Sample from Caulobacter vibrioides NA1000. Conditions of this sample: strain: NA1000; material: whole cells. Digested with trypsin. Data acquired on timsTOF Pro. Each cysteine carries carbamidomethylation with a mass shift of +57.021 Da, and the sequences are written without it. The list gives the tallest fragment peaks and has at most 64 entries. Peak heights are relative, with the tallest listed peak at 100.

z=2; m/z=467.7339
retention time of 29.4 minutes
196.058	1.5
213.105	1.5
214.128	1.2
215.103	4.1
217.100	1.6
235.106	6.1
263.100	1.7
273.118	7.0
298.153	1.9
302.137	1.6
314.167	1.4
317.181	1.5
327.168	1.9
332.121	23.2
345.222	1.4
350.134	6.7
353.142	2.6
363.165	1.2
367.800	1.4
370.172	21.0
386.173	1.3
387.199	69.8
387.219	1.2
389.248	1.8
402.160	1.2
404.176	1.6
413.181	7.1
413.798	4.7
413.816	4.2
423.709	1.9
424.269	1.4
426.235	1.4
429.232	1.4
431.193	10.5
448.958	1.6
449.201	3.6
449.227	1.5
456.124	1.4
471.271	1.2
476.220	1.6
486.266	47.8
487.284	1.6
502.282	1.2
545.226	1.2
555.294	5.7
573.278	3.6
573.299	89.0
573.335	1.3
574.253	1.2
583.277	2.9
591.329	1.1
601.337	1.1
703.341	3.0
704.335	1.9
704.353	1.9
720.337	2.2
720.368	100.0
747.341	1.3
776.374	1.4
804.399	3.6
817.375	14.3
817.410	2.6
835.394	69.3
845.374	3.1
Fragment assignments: y3+ +PDR at 387.199, y4+ +V at 486.266, y5+ +S at 573.299, y6+ +F at 720.368, y7+ +D at 835.394, b2+ +VD at 215.103, b4+ +FS at 449.201, y2-NH3+ at 273.118, y3-NH3+ at 370.172, y5-H2O+ at 555.294, y6-NH3+ at 703.341, b4-H2O+ at 431.193, int(FS) at 235.106, int(DFS-H2O) at 332.121, int(DFS) at 350.134
Candidate sequences:
1. VDFSVPDR, probability 99%
Modified residues: none | Explained intensity: 81% | Bonds covered: 5 of 7 | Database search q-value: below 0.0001 | Taxon: Caulobacter vibrioides | Observed mass: 933.453 Da | Stretches of unproven order: P6-R8